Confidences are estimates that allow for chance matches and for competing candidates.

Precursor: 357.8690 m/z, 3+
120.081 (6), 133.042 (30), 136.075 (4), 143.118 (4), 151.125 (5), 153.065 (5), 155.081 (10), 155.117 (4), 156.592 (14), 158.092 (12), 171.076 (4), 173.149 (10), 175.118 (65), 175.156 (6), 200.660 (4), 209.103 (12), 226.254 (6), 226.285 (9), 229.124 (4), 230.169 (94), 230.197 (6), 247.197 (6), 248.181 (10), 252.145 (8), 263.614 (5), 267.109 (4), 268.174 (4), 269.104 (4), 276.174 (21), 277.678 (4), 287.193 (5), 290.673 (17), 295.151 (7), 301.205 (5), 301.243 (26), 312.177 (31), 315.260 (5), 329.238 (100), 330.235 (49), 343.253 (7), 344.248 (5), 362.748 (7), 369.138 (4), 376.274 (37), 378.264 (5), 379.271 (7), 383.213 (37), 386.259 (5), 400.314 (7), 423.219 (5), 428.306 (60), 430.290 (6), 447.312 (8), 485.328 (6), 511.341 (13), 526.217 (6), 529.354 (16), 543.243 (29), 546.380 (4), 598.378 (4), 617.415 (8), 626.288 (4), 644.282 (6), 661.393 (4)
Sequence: [TMT6plex]-VVTC[Carbamidomethyl]AHR
Reliability: 0.99
Modifications: a TMT 6/10/11-plex tag on the N-terminus and carbamidomethylation on C4
Elemental formula: C42[13C]4H79N14[15N]O12S
Theoretical neutral mass: 1070.5858 Da
Share of listed intensity explained: 61%
Cleavages seen: 6 of 6
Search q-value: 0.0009
Protein match: Integrin alpha-6 (ITGA6, P23229)
Measured neutral mass: 1070.585 Da
Residues the ladder does not order: none
Marked peaks: 175.118: y(1), 312.177: y(2), 156.592: y(2)²⁺, 383.213: y(3), 543.243: y(4), 329.238: b(1), 428.306: b(2), 529.354: b(3), 158.092: y(1)-NH3, 295.151: y(2)-NH3, 526.217: y(4)-NH3, 263.614: y(4)-NH3²⁺, 511.341: b(3)-H2O, 301.243: a(1), 400.314: a(2), 209.103: AH internal, 133.042: immonium C(cam), 230.169: cleaved tag

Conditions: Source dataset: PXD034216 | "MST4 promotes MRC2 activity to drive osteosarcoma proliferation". The origin of the sample is Homo sapiens. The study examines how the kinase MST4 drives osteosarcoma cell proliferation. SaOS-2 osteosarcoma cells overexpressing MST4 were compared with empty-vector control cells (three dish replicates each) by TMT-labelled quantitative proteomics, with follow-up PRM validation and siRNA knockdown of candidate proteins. The sample: strain: SaOS-2; material: osteosarcoma cells; tmt mix: MST4 overexpression and empty vector control, three replicates each. Digested with trypsin. For these measurements the instrument was Orbitrap Fusion and fragmentation was done by HCD.